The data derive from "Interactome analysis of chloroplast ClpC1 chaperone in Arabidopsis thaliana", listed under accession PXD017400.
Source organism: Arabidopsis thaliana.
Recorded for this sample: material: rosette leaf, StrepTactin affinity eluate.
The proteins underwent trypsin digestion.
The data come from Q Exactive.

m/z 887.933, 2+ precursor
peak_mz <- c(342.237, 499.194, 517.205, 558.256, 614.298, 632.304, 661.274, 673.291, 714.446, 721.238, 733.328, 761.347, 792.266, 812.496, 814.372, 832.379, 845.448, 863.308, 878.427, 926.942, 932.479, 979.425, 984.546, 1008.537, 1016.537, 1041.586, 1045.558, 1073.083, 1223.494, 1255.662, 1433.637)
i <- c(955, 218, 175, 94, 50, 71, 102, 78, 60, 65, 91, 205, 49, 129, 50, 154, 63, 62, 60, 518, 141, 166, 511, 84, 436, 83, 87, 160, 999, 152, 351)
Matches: {"VGGFAAEEAM(+15.99)EDPIPIL": 0.90}
Theoretical neutral mass: 1773.8495 Da
Bond coverage: 6 of 16
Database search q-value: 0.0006
Measured neutral mass: 1773.851 Da
Annotation:
342.24  y(3)+
614.30  b(7)-H2O+
632.30  b(7)+
761.35  b(8)+
814.37  b(9)-H2O+
832.38  b(9)+
979.43  b(10)+
1223.49  b(12)+
1433.64  b(14)+